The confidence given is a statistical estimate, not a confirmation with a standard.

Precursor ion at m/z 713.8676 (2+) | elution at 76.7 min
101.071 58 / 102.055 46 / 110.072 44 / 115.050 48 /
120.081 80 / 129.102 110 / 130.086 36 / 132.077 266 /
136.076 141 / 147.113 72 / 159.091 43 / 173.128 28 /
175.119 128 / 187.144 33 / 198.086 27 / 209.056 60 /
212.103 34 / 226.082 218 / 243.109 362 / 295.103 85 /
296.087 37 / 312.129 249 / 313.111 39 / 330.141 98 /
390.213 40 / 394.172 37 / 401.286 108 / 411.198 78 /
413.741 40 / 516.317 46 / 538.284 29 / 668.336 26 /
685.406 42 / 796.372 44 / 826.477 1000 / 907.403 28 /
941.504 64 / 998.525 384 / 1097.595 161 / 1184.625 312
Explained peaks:
  175.119 y1
  401.286 y3
  516.317 y4
  826.477 y7
  413.741 y7++
  941.504 y8
  998.525 y9
  1097.595 y10
  1184.625 y11
  243.109 b2
  330.141 b3
  226.082 b2-NH3
  312.129 b3-H2O
  313.111 b3-NH3
  411.198 b4-H2O
  212.103 internal-PN
  101.071 Q immonium
What it could be:
#1 NQSVGDPNVDLIR (99%)
Elemental formula: C59H99N19O22; Theoretical neutral mass: 1425.7212 Da; Share of listed intensity explained: 71%; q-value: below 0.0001; Protein: Lysosome membrane protein 2 (Scarb2, O35114); Residues: 122-134; Measured neutral mass: 1425.721 Da; Order not shown by the fragments: N1-Q2, P7-V9

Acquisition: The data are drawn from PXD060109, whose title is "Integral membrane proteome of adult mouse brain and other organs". The analysed material came from Mus musculus. Experimental condition: genotype: wild type; material: intestine; extract: integral membrane fraction (carbonate-extracted); time: adult. The proteins had been digested by trypsin.